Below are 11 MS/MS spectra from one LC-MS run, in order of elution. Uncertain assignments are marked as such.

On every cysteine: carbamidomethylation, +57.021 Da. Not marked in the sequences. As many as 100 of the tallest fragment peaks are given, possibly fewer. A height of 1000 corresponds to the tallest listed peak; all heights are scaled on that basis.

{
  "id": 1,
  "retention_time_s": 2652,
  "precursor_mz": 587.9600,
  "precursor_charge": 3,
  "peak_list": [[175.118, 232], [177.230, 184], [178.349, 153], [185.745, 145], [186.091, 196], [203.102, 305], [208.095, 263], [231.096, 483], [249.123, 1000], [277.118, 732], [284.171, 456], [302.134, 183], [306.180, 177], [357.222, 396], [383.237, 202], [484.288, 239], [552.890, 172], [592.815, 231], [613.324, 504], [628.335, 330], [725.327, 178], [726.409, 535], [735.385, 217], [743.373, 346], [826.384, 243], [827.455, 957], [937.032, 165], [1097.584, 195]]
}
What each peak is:
y2 284.171
y3 383.237
y4 484.288
y5 613.324
y6 726.409
y7 827.455
y10 1097.584
y11++ 592.815
y12++ 628.335
y14++ 743.373
b2 277.118
a2 249.123
ET-CO internal 203.102
ET internal 231.096
TEA internal 302.134
Best hit: FETEASGNVTLETVHK
Assignment confidence: high
Molecular formula: C76H120N20O28 | Intensity explained: 71% | Observed mass: 1760.858 Da | Stretches of unproven order: F1-E2, T3-E4, G7-V9, H15-K16

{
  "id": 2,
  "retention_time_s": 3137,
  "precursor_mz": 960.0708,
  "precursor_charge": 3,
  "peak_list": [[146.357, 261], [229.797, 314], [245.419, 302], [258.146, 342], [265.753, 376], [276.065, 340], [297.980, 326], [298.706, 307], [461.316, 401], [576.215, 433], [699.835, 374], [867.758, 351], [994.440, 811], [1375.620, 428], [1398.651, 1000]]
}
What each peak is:
y9 994.440
y13 1398.651
y13++ 699.835
b2 276.065
b5 576.215
Best hit: DCSNVSVCNNCGLPGHIAAECTAESR
Assignment confidence: low
Observed mass: 2877.191 Da

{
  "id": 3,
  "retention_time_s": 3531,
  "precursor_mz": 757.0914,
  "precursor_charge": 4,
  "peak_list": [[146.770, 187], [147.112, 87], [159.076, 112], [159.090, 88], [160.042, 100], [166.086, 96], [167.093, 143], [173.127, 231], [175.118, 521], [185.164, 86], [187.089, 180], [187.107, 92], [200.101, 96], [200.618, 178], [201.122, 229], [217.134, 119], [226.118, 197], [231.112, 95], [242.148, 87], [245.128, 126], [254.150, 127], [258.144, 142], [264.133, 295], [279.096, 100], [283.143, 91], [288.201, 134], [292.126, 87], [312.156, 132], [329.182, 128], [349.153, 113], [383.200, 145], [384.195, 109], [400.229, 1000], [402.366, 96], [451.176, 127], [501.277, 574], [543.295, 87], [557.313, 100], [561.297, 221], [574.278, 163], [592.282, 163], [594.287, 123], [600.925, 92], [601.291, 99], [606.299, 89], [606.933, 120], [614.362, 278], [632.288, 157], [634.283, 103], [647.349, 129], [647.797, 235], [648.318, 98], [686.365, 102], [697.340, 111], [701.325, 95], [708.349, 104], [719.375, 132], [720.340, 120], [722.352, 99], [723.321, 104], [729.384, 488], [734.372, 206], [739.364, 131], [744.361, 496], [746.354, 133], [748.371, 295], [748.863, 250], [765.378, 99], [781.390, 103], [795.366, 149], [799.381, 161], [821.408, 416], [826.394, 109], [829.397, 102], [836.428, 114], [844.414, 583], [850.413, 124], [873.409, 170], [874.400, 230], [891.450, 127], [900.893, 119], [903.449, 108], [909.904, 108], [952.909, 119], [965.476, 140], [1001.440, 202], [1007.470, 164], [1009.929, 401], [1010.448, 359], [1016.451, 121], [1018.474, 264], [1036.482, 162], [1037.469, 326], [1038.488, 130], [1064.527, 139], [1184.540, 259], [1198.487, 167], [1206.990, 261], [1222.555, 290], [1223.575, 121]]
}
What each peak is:
y1 175.118
y3 400.229
y3++ 200.618
y4 501.277
y5 614.362
y6 729.384
y7 844.414
y8 1007.470
y16++ 909.904
y16+++ 606.933
b2 245.128
b6 720.340
b17++ 952.909
b18++ 1009.929
y3-NH3 383.200
y7-H2O 826.394
b7-H2O 799.381
b16-NH3++ 900.893
a2 217.134
Best hit: FPSMEKPQFDHQNSSGSNYDDLTPQR
Assignment confidence: fairly high
Molecular formula: C129H189N37O46S | Intensity explained: 30% | Observed mass: 3024.336 Da | Stretches of unproven order: F1-P2, S3-K6, P7-D10, H11-S17, P24-Q25

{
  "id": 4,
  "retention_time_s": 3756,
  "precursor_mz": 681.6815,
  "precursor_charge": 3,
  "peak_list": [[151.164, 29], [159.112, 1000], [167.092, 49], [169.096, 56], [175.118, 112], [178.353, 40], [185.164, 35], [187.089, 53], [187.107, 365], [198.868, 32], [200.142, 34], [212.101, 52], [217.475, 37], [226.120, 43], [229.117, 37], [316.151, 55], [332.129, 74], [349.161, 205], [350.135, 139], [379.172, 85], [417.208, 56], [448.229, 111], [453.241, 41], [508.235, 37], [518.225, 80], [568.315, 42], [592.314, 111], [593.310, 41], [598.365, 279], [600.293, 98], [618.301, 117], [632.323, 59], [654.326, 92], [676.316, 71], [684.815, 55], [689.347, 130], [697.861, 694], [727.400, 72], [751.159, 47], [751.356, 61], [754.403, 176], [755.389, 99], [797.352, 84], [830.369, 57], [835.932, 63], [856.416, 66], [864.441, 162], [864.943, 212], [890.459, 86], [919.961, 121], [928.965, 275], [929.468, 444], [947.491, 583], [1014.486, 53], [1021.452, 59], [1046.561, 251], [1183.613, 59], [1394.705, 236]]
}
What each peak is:
y1 175.118
y5 598.365
y6 727.400
y7 890.459
y8 947.491
y9 1046.561
y10 1183.613
y10++ 592.314
y12 1394.705
y12++ 697.861
y13++ 754.403
y14++ 835.932
y15++ 864.441
y16++ 928.965
b2 187.107
b3 316.151
y12-NH3++ 689.347
y16-H2O++ 919.961
b2-H2O 169.096
b5-H2O 518.225
a2 159.112
PN internal 212.101
VE internal 229.117
PNH internal 349.161
EGY internal 350.135
PNHV internal 448.229
y15++ iso1 864.943
y16++ iso1 929.468
Best hit: SVEGYIPNHVGYEPVVQR
Assignment confidence: high
Molecular formula: C92H139N25O28 | Intensity explained: 78% | Observed mass: 2042.023 Da | Stretches of unproven order: S1-V2, P7-N8, P14-Q17

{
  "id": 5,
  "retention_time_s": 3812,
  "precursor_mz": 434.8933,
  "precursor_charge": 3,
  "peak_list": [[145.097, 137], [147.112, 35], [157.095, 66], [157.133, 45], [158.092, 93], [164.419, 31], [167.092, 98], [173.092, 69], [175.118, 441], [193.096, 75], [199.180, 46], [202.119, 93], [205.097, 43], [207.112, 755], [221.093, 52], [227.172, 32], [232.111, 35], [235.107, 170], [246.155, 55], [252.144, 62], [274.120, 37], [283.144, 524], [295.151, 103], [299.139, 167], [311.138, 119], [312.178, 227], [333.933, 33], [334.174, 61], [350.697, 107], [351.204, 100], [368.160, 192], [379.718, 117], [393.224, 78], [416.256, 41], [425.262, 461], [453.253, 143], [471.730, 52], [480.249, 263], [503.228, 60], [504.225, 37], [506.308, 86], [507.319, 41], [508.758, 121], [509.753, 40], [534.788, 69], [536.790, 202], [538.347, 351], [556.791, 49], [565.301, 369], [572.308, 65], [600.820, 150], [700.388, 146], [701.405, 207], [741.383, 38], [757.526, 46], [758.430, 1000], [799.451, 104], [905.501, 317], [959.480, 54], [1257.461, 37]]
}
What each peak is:
y1 175.118
y2 312.178
y3 425.262
y4 538.347
y5 701.405
y5++ 351.204
y6 758.430
y6++ 379.718
y7 905.501
y7++ 453.253
y8++ 534.788
b2 235.107
y1-NH3 158.092
y2-NH3 295.151
a2 207.112
GY-CO internal 193.096
FG internal 205.097
GY internal 221.093
YF-CO internal 283.144
YF internal 311.138
GYI internal 334.174
YFG internal 368.160
Best hit: AYYFGYIIHR
Assignment confidence: high
Molecular formula: C65H87N15O14 | Intensity explained: 64% | Observed mass: 1301.658 Da | Stretches of unproven order: A1-Y2

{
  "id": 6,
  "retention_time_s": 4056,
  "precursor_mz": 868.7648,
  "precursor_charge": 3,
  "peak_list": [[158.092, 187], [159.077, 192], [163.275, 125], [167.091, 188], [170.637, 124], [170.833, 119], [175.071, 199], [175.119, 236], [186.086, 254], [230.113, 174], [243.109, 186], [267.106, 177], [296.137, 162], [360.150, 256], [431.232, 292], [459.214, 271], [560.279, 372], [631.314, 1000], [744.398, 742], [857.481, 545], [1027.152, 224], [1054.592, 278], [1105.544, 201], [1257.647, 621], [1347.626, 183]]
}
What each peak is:
y1 175.119
y3 431.232
y4 560.279
y5 631.314
y6 744.398
y7 857.481
y11 1257.647
b2 175.071
b4 360.150
b5 459.214
b13 1347.626
y1-NH3 158.092
SA internal 159.077
GQ internal 186.086
NQ internal 243.109
Best hit: SSGQVQGQQFSNVSANQLLAEQQR
Assignment confidence: fairly high
Molecular formula: C107H174N36O40 | Intensity explained: 76% | Observed mass: 2603.273 Da | Stretches of unproven order: G3-Q4, Q6-V13, S14-Q17

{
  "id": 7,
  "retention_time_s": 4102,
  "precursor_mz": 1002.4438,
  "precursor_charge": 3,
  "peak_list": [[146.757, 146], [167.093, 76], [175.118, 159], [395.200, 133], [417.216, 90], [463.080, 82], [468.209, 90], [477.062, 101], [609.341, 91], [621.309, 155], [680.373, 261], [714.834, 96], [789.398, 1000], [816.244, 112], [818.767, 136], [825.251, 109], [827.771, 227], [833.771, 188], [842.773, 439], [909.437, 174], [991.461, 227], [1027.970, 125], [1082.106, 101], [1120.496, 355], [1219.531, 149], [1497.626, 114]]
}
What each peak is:
y1 175.118
y3 417.216
y5 621.309
y7 789.398
y7++ 395.200
y9 991.461
y10 1120.496
Best hit: VACNTTNTEESTSLDYVESDPAGFQNR
Assignment confidence: low
Observed mass: 3004.310 Da

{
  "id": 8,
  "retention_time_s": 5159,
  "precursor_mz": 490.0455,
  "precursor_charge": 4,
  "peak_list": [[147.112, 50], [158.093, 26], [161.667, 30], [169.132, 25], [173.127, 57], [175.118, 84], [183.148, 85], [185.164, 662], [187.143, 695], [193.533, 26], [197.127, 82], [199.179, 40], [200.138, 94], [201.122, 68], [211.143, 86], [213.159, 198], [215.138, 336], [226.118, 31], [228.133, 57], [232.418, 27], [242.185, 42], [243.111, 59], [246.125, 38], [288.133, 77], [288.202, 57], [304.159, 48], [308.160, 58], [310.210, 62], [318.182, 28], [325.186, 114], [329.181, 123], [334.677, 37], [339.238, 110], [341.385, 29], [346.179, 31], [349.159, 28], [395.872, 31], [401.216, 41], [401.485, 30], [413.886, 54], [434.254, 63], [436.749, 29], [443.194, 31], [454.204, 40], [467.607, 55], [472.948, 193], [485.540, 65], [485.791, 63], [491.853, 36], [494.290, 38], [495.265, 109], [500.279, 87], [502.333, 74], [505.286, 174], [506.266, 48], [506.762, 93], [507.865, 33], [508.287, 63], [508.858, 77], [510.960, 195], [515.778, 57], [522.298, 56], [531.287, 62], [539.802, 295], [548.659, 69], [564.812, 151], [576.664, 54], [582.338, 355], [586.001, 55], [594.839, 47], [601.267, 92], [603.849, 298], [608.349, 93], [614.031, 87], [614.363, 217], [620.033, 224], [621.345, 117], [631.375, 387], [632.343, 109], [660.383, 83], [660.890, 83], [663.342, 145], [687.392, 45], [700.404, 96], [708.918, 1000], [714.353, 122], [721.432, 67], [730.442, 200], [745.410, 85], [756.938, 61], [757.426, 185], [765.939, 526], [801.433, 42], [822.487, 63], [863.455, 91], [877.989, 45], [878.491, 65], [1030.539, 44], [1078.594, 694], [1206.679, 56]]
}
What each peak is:
y1 175.118
y2 288.202
y4 502.333
y5 631.375
y6 730.442
y7++ 434.254
y9 1078.594
y9++ 539.802
y10++ 603.849
y12++ 708.918
y12+++ 472.948
y13++ 765.939
y13+++ 510.960
y14++ 822.487
y14+++ 548.659
y15+++ 582.338
y16+++ 620.033
b2 213.159
b11++ 614.363
y1-NH3 158.093
y9-NH3++ 531.287
y10-H2O++ 594.839
y12-NH3++ 700.404
y13-H2O++ 756.938
y13-NH3++ 757.426
a2 185.164
precursor-H2O++++ 485.540
precursor-NH3++++ 485.791
PL-CO internal 183.148
LT-CO internal 187.143
LT-H2O internal 197.127
LN-CO internal 200.138
PL internal 211.143
LT internal 215.138
LN internal 228.133
LK internal 242.185
LNP internal 325.186
TLN internal 329.181
PLK internal 339.238
PNH internal 349.159
PLKPNH internal 687.392
Best hit: VLTLNPLKPNHVETLLR
Assignment confidence: high
Molecular formula: C89H153N25O24 | Intensity explained: 69% | Observed mass: 1956.153 Da | Stretches of unproven order: P6-L7, P9-N10, T14-L15

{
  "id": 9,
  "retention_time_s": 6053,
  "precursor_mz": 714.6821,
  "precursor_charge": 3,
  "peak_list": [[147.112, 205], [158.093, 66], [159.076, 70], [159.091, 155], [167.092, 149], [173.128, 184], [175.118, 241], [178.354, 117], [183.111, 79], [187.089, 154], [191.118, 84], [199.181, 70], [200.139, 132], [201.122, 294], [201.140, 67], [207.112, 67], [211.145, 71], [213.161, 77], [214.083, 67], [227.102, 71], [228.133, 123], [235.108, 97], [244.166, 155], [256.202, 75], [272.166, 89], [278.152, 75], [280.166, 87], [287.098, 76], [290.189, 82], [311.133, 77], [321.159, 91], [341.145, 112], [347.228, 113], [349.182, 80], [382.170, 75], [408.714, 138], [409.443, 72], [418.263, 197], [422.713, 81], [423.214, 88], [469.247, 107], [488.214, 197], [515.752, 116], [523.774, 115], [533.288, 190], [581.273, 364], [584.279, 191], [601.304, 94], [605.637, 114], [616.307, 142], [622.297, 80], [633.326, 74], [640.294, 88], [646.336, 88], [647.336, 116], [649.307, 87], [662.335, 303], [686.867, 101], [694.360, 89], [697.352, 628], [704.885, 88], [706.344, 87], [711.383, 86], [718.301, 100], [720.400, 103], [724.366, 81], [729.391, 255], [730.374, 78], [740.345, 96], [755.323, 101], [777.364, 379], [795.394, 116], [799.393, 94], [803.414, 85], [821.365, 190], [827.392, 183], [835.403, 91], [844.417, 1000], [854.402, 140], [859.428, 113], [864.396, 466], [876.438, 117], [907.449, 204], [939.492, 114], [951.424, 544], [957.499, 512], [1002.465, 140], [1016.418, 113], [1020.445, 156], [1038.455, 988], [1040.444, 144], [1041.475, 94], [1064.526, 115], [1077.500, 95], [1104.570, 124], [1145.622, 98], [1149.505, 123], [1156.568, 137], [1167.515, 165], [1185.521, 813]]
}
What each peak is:
y1 147.112
y3 347.228
y4 418.263
y5 533.288
y6 662.335
y7 777.364
y8 864.396
y9 951.424
y10 1038.455
y11 1185.521
b6 697.352
b6++ 349.182
b7 844.417
b7++ 422.713
b8 957.499
b9 1104.570
y10-H2O 1020.445
y11-H2O 1167.515
b7-NH3 827.392
b8-H2O 939.492
a2 201.122
AS internal 159.076
FS-CO internal 207.112
PE internal 227.102
FS internal 235.108
PEN internal 341.145
PENF internal 488.214
Best hit: DLKPENFLFSSSDEDASLK
Assignment confidence: high
Molecular formula: C94H144N22O35 | Intensity explained: 50% | Observed mass: 2141.024 Da | Stretches of unproven order: D1-N6, S17-L18

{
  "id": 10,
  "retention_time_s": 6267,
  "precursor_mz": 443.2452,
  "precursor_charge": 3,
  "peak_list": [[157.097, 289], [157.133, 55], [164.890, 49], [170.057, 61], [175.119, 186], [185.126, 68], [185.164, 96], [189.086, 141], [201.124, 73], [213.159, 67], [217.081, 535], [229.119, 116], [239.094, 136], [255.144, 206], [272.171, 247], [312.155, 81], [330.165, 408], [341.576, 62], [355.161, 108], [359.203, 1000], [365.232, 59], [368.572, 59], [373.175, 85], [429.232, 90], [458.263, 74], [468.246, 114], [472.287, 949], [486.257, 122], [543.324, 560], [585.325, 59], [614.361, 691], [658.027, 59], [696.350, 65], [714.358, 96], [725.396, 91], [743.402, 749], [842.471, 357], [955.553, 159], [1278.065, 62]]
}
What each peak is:
y1 175.119
y2 272.171
y3 359.203
y4 472.287
y5 543.324
y6 614.361
y7 743.402
y8 842.471
y9 955.553
b2 157.097
b4 373.175
b5 486.257
b6 585.325
y2-NH3 255.144
y7-H2O 725.396
b4-H2O 355.161
b5-H2O 468.246
b7-H2O 696.350
a5 458.263
AL-CO internal 157.133
AL internal 185.126
LV-CO internal 185.164
SE-CO internal 189.086
LS internal 201.124
LV internal 213.159
SE internal 217.081
VE internal 229.119
SEL-H2O internal 312.155
SEL internal 330.165
VSEL internal 429.232
Best hit: GVSELVEAALSPR
Assignment confidence: high
Molecular formula: C57H98N16O20 | Intensity explained: 92% | Observed mass: 1326.714 Da | Stretches of unproven order: G1-V2, S3-E4

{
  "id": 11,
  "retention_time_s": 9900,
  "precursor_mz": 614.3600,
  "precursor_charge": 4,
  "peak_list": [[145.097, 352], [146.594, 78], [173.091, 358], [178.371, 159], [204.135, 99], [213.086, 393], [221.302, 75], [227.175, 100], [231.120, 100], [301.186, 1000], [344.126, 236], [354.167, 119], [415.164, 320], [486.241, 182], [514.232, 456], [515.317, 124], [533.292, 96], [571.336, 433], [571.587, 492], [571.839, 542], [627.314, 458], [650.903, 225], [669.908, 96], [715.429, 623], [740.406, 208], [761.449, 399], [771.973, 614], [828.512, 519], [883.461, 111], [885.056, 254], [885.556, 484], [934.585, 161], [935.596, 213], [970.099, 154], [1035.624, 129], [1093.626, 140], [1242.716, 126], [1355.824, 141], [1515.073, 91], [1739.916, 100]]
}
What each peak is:
y2 204.135
y3 301.186
y12++ 650.903
y13++ 715.429
y14++ 771.973
y15++ 828.512
y16++ 885.056
y17++ 934.585
y18++ 970.099
y19++ 1035.624
y21+++ 761.449
y21++++ 571.336
b2 173.091
a2 145.097
PD internal 213.086
IL internal 227.175
PDM internal 344.126
PDMA internal 415.164
PDMAV internal 514.232
PDMAVI internal 627.314
y21++++ iso1 571.587
y21++++ iso2 571.839
y16++ iso1 885.556
Best hit: ATPDMAVILLEIARIFATKVPGK
Assignment confidence: high
Molecular formula: C113H192N28O30S | Intensity explained: 80% | Observed mass: 2453.411 Da | Stretches of unproven order: A1-T2, P3-D4, I12-V20, G22-K23

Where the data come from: The sample is from Arabidopsis thaliana. The study determines the structure and flexibility of the plant TPLATE endocytic complex by integrative structural approaches including crosslinking mass spectrometry. Cleavage enzyme: trypsin.